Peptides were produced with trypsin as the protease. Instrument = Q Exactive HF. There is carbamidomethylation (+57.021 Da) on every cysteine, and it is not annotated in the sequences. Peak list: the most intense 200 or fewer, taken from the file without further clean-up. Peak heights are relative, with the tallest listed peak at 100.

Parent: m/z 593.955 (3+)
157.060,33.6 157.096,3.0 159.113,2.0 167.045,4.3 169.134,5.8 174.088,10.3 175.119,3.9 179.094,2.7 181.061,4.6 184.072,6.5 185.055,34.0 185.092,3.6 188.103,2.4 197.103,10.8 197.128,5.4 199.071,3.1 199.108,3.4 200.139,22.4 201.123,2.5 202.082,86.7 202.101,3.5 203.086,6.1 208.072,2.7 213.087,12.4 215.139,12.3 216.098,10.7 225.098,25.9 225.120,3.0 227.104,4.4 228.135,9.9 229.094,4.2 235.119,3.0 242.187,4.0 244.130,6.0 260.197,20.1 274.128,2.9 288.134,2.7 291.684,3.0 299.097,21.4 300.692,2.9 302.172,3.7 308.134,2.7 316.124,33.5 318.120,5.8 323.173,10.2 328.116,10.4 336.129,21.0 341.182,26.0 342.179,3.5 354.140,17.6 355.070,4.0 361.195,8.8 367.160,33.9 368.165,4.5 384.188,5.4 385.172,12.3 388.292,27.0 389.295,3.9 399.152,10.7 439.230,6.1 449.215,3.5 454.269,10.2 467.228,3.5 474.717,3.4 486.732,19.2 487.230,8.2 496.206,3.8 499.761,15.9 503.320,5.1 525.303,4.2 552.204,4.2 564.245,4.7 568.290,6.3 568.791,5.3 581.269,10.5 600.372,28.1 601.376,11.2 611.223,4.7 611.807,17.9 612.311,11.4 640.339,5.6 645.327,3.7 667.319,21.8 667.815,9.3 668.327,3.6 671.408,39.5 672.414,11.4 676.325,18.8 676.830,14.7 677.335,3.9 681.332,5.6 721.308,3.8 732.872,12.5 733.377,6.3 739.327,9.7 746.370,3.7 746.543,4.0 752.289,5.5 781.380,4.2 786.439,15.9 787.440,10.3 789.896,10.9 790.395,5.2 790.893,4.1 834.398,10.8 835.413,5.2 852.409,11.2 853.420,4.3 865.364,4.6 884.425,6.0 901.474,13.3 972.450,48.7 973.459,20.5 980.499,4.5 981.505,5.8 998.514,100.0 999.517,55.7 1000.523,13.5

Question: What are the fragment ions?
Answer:
y2 +LK	260.197
y3 +K	388.292
y4 +D	503.320
y5 +P	600.372
y5++	300.692
y6 +A	671.408
y7 +D	786.439
y9 +PD	998.514
y9++	499.761
y10++ +H	568.290
y11++ +S	611.807
y12++ +E	676.325
y13++ +I	732.872
y14++ +N	789.896
b2 +SN	202.082
b3 +N	316.124
y2-H2O	242.187
y5-H2O++	291.684
y9-H2O	980.499
y12-H2O++	667.319
y14-NH3++	781.380
b2-H2O	184.072
b2-NH3	185.055
b3-NH3	299.097
a2	174.088
a3	288.134
internal PD-CO	185.092
internal SH-CO	197.103
internal NI-CO	200.139
internal PD	213.087
internal SH	225.098
internal NI	228.135
internal NN	229.094
internal HP	235.119
internal DK	244.130
internal PDD	328.116
internal ESH-H2O	336.129
internal PDK	341.182
internal NNI	342.179
internal ESH	354.140
internal PDDA	399.152
internal PDKL	454.269
internal IESH	467.228
internal PDDAP	496.206
b2 M+1	203.086
y3 M+1	389.295
y10++ M+1	568.791
y5 M+1	601.376
y11++ M+1	612.311
y12-H2O++ M+1	667.815
y6 M+1	672.414
y12++ M+1	676.830
y12++ M+2	677.335
y13++ M+1	733.377
y7 M+1	787.440
y14++ M+1	790.395
y14++ M+2	790.893
y9 M+1	999.517
y9 M+2	1000.523

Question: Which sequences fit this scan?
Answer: SNNIESHPDDAPDKLK
How sure: very strong, 99%
Not ruled out: n/a